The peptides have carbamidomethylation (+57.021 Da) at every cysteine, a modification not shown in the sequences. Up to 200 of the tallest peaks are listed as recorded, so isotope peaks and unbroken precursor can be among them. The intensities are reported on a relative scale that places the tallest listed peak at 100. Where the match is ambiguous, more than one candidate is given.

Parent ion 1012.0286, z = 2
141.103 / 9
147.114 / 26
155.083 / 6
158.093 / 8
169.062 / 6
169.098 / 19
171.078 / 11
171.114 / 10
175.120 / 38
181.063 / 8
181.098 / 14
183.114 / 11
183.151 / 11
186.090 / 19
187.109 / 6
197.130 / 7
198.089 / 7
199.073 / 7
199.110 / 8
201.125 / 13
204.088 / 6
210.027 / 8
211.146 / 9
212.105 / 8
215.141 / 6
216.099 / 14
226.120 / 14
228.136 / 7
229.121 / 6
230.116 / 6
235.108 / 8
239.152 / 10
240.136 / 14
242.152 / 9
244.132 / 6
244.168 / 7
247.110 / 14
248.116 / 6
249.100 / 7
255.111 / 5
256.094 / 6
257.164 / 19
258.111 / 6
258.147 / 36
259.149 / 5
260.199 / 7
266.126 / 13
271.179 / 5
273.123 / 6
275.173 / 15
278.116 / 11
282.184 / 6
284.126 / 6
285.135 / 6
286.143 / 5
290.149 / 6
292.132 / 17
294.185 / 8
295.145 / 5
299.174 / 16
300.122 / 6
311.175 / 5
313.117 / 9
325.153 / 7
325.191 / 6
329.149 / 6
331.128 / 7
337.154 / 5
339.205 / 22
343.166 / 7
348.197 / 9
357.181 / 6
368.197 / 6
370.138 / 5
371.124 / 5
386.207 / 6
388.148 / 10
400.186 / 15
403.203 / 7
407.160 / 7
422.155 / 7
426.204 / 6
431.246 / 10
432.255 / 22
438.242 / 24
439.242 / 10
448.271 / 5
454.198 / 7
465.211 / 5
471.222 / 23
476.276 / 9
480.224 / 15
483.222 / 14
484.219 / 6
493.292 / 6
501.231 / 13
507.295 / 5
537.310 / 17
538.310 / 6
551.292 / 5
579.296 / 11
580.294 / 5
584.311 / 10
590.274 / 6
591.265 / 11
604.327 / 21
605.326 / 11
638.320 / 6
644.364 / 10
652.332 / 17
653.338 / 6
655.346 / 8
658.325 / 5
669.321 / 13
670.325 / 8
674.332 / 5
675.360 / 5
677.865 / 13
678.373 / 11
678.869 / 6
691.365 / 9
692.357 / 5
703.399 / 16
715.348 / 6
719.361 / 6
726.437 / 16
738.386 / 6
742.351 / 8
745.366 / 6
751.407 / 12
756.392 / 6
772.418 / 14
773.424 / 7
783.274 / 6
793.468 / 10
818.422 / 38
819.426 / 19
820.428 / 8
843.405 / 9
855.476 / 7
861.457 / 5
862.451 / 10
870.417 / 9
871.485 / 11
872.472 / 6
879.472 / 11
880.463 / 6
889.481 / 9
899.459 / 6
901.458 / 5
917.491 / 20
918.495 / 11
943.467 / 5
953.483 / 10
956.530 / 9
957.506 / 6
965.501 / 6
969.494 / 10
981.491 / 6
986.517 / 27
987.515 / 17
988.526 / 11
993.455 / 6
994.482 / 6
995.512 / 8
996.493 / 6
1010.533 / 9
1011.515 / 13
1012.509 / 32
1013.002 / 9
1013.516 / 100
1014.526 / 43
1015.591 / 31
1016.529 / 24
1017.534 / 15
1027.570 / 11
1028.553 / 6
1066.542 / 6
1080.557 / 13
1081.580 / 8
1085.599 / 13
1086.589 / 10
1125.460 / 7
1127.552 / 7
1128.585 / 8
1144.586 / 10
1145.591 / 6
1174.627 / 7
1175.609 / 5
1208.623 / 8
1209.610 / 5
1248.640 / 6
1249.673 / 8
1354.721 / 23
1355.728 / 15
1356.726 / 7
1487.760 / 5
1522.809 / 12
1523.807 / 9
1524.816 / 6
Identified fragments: 147.114 [y1+] | 171.114 [b2+] | 255.111 [internal GQS-H2O] | 257.164 [y2-H2O+] | 258.147 [y2-NH3+] | 259.149 [y2-NH3+ 13C] | 271.179 [a3+] | 273.123 [internal GQS] | 275.173 [y2+] | 282.184 [internal APL] | 284.126 [internal DPA] | 299.174 [b3+] | 300.122 [internal SDP] | 313.117 [internal QSD-H2O] | 331.128 [internal QSD] | 339.205 [internal PLQ] | 343.166 [internal QVD] | 368.197 [b4-H2O+] | 386.207 [b4+] | 388.148 [internal GQSD] | 438.242 [y3+] | 439.242 [y3+ 13C] | 480.224 [internal HQVD] | 483.222 [b5-H2O+] | 501.231 [b5+] | 507.295 [internal PAPLQ] | 537.310 [y4+] | 538.310 [y4+ 13C] | 604.327 [internal PLQHQ] | 605.326 [internal PLQHQ 13C] | 652.332 [y5+] | 653.338 [y5+ 13C] | 669.321 [b7+] | 670.325 [b7+ 13C] | 677.865 [y11++] | 678.373 [y11++ 13C] | 678.869 [y11++ 13C2] | 703.399 [internal PLQHQV] | 751.407 [y6+] | 861.457 [b9-H2O+] | 862.451 [b9-NH3+] | 879.472 [b9+] | 1016.529 [y8+] | 1017.534 [y8+ 13C] | 1127.552 [b11-NH3+] | 1144.586 [b11+] | 1145.591 [b11+ 13C] | 1354.721 [y11+] | 1355.728 [y11+ 13C] | 1356.726 [y11+ 13C2] | 1522.809 [y13+] | 1523.807 [y13+ 13C] | 1524.816 [y13+ 13C2]
Shortlist:
1. LGQSDPAPLQHQVDVYQK | 99%
Calculated mass: 2022.0171 Da; Mass error: +12.6 ppm; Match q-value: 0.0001; From protein: Transketolase (Tkt, P50137); Position in protein: 187-204; Taxon: Rattus norvegicus

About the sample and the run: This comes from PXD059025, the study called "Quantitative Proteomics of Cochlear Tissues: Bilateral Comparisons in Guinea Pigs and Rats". The study covers Rattus norvegicus and Cavia porcellus. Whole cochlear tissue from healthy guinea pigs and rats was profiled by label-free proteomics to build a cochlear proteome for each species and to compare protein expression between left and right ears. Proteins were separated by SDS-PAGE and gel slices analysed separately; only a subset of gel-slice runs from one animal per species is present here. Experimental condition: run type: fraction series; material: cochlea (whole tissue); health: healthy; extract: SDS-PAGE in-gel trypsin digest; fraction: gel slice 4. The peptides come from proteins digested with trypsin. The instrument in this experiment was Q Exactive; ions were fragmented by HCD.